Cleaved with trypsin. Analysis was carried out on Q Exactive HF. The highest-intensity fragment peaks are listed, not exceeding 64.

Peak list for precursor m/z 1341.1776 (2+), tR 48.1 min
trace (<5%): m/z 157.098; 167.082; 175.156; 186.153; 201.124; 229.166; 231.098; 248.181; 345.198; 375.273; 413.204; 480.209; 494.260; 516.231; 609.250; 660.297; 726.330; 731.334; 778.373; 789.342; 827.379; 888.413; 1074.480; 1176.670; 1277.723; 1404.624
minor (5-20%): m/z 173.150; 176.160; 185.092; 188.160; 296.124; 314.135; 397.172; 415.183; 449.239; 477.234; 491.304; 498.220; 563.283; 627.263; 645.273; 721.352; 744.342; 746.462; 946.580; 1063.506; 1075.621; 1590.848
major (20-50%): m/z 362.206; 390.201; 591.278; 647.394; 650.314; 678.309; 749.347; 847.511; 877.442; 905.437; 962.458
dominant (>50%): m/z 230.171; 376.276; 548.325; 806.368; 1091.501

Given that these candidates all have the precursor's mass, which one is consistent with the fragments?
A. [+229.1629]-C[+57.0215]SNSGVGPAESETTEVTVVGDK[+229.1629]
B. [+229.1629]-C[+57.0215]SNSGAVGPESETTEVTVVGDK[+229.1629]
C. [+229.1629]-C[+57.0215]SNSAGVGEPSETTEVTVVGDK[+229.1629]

[+229.1629]-C[+57.0215]SNSAGVGEPSETTEVTVVGDK[+229.1629], listed as C.

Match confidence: 99%
Matched peaks: 376.28: y1, 491.30: y2, 548.33: y3, 647.39: y4, 746.46: y5, 847.51: y6, 946.58: y7, 1075.62: y8, 1176.67: y9, 1277.72: y10, 1590.85: y13, 390.20: b1, 477.23: b2, 591.28: b3, 678.31: b4, 749.35: b5, 806.37: b6, 905.44: b7, 962.46: b8, 1091.50: b9, 1404.62: b12, 660.30: b4-18, 731.33: b5-18, 789.34: b6-17, 888.41: b7-17, 1074.48: b9-17, 362.21: a1, 449.24: a2, 563.28: a3, 650.31: a4, 721.35: a5, 778.37: a6, 877.44: a7, 1063.51: a9, 157.10: internal-GV, 167.08: internal-PS-18, 185.09: internal-PS, 201.12: internal-VT, 231.10: internal-ET, 296.12: internal-EPS-18, 314.14: internal-EPS, 415.18: internal-PSET, 516.23: internal-PSETT, 645.27: internal-PSETTE, 230.17: whole tag